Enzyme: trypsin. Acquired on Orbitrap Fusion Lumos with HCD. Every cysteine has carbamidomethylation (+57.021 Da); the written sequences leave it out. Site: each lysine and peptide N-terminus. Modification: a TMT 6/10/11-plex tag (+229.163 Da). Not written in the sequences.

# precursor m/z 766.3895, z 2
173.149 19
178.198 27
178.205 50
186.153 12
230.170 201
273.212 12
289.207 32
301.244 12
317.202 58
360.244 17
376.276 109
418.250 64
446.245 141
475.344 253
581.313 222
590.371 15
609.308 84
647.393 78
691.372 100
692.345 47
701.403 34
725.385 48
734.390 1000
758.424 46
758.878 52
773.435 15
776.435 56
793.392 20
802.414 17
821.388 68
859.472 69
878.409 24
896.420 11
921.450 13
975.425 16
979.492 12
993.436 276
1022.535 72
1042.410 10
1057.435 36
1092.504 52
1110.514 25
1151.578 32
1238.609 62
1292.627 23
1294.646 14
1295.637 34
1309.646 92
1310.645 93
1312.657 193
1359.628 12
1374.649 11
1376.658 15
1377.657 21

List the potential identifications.
SEYM[Oxidation]EGDVK
Probability correct: 99%

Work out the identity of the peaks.
734.390 = precursor-64^2; 993.436 = b7-64; 475.344 = y2; 581.313 = a3; 230.170 = cleaved tag; 446.245 = b2; 376.276 = y1; 609.308 = b3; 647.393 = y4; 1022.535 = y7-64; 859.472 = y6-64; 821.388 = b5-64; 418.250 = a2; 317.202 = b1; 776.435 = y5; 1092.504 = b8-64; 692.345 = b4-64; 758.424 = y5-18; 1057.435 = b7; 1151.578 = y8-64; 289.207 = a1; 878.409 = b6-64; 590.371 = y3

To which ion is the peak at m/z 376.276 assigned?
At m/z 376.276: y1, corresponding to the last residue (K), charge 1+.

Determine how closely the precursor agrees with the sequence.
Taking 766.3894 as the calculated m/z, the error equals +0.2 ppm.

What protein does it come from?
Aminopeptidase N (Anpep, P97449), residues 196 to 204.

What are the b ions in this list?
b1, b2, b3 and b7.